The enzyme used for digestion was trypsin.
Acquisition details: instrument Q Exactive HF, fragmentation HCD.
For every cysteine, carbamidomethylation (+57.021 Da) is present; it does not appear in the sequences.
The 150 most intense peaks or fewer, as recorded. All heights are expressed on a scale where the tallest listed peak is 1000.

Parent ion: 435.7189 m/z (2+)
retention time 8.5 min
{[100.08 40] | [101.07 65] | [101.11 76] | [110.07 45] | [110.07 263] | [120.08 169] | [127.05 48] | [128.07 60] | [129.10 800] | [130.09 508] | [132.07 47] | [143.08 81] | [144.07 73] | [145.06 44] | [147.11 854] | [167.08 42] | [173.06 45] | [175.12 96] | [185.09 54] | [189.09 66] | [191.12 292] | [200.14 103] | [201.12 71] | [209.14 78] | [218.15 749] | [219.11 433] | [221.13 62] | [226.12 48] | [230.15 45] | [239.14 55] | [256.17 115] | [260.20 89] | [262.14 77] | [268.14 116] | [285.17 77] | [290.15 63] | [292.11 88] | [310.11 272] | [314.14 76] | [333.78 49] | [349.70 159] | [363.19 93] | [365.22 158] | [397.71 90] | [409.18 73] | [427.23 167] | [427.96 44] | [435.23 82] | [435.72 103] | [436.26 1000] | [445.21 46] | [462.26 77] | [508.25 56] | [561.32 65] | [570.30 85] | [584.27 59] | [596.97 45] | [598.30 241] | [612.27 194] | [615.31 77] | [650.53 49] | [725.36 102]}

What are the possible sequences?
1. GDHVVTDK - 0.99

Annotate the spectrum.
imm K 101.11
imm H 110.07
y1-H2O 129.10
y1-NH3 130.09
a2 145.06
y1 147.11
b2 173.06
y2 262.14
b3-H2O 292.11
b3 310.11
y6^2+ 349.70
y3 363.19
b4 409.18
p^2+ 435.72
y4 462.26
b5 508.25
y5 561.32

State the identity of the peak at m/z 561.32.
You are looking at y5 at m/z 561.32, which corresponds to the last 5 residues (VVTDK), charge 1+.

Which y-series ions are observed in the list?
y1, y2, y3, y4, y5 and y6.

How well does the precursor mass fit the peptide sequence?
Calculation gives m/z 435.7194, hence an error of -1.2 ppm.